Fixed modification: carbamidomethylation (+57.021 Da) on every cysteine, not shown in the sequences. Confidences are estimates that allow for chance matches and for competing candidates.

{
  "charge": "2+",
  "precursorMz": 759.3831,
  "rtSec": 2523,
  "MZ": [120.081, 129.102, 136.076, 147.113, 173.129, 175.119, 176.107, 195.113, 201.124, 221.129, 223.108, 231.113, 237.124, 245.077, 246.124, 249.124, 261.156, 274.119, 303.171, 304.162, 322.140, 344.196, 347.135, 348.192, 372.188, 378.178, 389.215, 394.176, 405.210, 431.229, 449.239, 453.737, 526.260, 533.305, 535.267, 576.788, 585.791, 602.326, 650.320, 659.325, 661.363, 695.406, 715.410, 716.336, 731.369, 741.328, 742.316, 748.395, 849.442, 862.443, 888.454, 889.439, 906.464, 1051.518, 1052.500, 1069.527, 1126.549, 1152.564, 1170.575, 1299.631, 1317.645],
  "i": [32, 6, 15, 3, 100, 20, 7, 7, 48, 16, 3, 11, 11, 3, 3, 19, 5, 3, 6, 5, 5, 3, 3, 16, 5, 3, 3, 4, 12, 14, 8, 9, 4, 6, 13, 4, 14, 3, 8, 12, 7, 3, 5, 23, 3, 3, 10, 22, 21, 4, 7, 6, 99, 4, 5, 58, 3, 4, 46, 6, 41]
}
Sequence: SIFTYGTSQKTER
Match probability: 99%
Precursor error: -0.3 ppm; Explained intensity: 85%; Protein match: S-adenosylmethionine synthase isoform type-1 (MAT1A, Q00266); Residues: 331-343; Species: Homo sapiens
Peak identities: 175.12 y1, 304.16 y2, 405.21 y3, 533.31 y4, 661.36 y5, 748.40 y6, 849.44 y7, 906.46 y8, 453.74 y8 2+, 1069.53 y9, 535.27 y9 2+, 1170.58 y10, 585.79 y10 2+, 1317.65 y11, 659.33 y11 2+, 201.12 b2, 348.19 b3, 449.24 b4, 731.37 y6-NH3, 888.45 y8-H2O, 889.44 y8-NH3, 1051.52 y9-H2O, 1052.50 y9-NH3, 526.26 y9-H2O 2+, 1152.56 y10-H2O, 576.79 y10-H2O 2+, 1299.63 y11-H2O, 650.32 y11-H2O 2+, 431.23 b4-H2O, 173.13 a2, 221.13 int FT-CO, 231.11 int FT-H2O, 249.12 int FT, 322.14 int TYG, 344.20 int SQK, 120.08 imm(F), 136.08 imm(Y)

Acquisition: Species: Homo sapiens. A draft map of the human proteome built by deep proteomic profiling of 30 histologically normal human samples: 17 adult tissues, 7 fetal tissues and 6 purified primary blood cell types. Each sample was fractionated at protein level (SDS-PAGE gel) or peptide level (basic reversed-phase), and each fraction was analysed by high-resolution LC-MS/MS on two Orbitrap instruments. The sample: clinical group: histologically normal; time: fetal; material: liver; extract: basic reversed-phase peptide fractionation; method: basic reversed-phase fractionation, LTQ Orbitrap Elite; fraction: 09. Fragmented using HCD.